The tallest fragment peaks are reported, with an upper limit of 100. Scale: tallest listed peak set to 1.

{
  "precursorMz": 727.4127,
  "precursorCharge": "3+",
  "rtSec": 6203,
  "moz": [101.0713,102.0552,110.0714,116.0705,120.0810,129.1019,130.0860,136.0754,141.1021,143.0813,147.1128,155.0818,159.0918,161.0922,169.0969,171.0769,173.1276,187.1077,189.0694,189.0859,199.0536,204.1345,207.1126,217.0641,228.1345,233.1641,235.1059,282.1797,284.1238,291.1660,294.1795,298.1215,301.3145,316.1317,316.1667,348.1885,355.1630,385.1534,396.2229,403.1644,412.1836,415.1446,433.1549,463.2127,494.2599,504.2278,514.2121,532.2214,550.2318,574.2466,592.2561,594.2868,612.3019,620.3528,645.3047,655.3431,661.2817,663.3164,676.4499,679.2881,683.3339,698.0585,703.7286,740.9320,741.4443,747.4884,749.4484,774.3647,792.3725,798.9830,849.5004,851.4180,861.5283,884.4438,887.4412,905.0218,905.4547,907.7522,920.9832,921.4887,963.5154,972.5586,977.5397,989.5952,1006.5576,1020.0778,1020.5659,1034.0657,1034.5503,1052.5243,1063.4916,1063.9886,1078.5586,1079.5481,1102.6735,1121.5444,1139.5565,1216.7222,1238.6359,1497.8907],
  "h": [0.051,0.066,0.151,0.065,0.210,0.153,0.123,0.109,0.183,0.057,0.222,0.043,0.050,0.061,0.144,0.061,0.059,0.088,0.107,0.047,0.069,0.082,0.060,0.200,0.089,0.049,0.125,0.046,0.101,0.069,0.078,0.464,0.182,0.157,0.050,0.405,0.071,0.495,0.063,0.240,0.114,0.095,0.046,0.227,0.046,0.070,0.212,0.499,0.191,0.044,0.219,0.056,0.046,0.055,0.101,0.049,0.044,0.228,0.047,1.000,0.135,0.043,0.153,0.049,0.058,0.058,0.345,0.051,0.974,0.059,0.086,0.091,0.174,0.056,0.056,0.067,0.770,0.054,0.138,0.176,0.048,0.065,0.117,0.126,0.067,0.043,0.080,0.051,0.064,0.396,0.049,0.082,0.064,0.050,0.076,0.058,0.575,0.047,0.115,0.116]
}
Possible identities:
* APGEQTVPALNLQNAFRIIK - very strong, 99%
Calculated monoisotopic mass: 2179.2113 Da
Precursor mass error: +2.3 ppm
Intensity explained: 21%
Bond coverage: 14 of 19
Stretches of unproven order: G3-E4, P8-A9, F16-I19
Peaks accounted for: 147.1128 y(1), 676.4499 y(5), 747.4884 y(6), 861.5283 y(7), 989.5952 y(8), 1102.6735 y(9), 1216.7222 y(10), 1497.8907 y(13), 749.4484 y(13) 2+, 798.9830 y(14) 2+, 849.5004 y(15) 2+, 1006.5576 y(18) 2+, 703.7286 y(19) 3+, 169.0969 b(2), 355.1630 b(4), 683.3339 b(7), 851.4180 b(9), 1078.5586 b(11), 129.1019 y(1)-H2O, 130.0860 y(1)-NH3, 972.5586 y(8)-NH3, 740.9320 y(13)-NH3 2+, 905.0218 y(16)-NH3 2+, 141.1021 a(2), 655.3431 a(7), 101.0713 imm(Q), 102.0552 imm(E), 120.0810 imm(F)

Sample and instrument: Sampled organism(s): Mus musculus. Digestion protease: trypsin. Instrument and fragmentation method: Q Exactive HF, HCD.